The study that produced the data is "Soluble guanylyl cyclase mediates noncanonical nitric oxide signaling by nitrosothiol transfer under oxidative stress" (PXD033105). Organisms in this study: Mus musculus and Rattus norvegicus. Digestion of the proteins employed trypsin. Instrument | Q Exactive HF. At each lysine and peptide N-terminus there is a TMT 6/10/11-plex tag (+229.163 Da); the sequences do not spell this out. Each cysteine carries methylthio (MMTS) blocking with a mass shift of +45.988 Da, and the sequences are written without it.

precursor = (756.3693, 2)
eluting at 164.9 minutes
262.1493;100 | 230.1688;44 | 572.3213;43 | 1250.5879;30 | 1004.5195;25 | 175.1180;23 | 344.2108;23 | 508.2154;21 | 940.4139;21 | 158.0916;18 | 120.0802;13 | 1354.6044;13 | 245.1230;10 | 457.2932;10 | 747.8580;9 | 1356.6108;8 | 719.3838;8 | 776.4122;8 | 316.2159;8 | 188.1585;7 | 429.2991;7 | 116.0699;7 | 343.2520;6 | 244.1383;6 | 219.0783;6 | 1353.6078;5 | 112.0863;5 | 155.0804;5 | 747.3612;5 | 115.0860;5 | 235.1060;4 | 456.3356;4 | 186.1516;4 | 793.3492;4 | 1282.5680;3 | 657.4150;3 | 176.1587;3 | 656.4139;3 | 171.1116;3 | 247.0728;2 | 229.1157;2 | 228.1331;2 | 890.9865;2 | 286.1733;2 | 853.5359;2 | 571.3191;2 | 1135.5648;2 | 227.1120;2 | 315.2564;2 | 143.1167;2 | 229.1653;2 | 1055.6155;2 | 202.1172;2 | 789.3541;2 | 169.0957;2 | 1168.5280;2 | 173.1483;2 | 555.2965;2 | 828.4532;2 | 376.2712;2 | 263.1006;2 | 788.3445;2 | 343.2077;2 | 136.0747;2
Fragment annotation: {"imm. R-17": 112.0863, "imm. F": 120.0802, "internal GI-28": 143.1167, "y1-17": 158.0916, "internal GI": 171.1116, "y1": 175.1180, "internal DM-28": 219.0783, "internal LD": 229.1157, "cleaved tag": 230.1688, "internal DF-28": 235.1060, "y2-18": 244.1383, "y2-17": 245.1230, "internal DM": 247.0728, "y2": 262.1493, "internal DF": 263.1006, "a1": 316.2159, "b1": 344.2108, "a2": 429.2991, "b2": 457.2932, "y4": 508.2154, "b3-17": 555.2965, "b3": 572.3213, "b4": 719.3838, "prec-18(2+)": 747.3612, "prec-17(2+)": 747.8580, "b5": 776.4122, "y7": 793.3492, "y8": 940.4139, "b7": 1004.5195, "b8": 1135.5648, "y10": 1168.5280, "b9": 1250.5879}
Likeliest peptide: NLDFGIDMDSR
Probability correct: 0.99
PTMs: only the fixed ones
Formula: C61[13C]4H103N16[15N]O22S
Theoretical neutral mass: 1510.7289 Da
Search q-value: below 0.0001